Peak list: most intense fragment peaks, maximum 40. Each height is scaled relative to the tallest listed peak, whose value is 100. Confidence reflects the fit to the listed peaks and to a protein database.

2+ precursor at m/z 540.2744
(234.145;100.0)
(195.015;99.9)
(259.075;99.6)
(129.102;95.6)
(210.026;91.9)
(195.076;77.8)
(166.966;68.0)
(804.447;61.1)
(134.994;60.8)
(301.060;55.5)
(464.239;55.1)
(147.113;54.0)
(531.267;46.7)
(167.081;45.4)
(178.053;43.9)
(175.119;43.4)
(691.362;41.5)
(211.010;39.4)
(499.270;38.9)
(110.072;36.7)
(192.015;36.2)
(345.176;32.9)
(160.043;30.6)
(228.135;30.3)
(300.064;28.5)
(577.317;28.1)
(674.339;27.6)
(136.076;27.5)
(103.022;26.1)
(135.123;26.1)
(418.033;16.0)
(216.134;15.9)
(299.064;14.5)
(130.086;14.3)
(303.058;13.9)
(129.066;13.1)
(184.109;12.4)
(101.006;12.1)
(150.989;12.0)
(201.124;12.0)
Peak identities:
* 147.113 = y1 +K
* 234.145 = y2 +S
* 464.239 = y4 +TE
* 577.317 = y5 +L
* 691.362 = y6 +N
* 804.447 = y7 +I
* 129.102 = y1-H2O
* 130.086 = y1-NH3
* 216.134 = y2-H2O
* 345.176 = y3-H2O
* 674.339 = y6-NH3
* 259.075 = b2-NH3
* 531.267 = precursor-H2O++
ID: QM(ox)INLTESK
Confidence in the match: 0.99
Calculated monoisotopic mass: 1078.5329 Da | Error: +1.3 ppm | Matched intensity: 40% | Backbone bonds with an ion: 6 of 8 | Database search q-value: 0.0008 | Protein match: MORC family CW-type zinc finger protein 3 (Morc3, F7BJB9) | Protein positions: 155-163 | Organism: Mus musculus | Measured neutral mass: 1078.534 Da

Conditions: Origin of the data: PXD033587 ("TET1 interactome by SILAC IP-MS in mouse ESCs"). Taxonomy: Mus musculus. Experimental condition: material: embryonic stem cells; silac mix: Tet1 FLAG IP (light) vs empty vector IP (heavy). Proteins were proteolysed with trypsin. Fragmentation: HCD; instrument: LTQ Orbitrap Velos.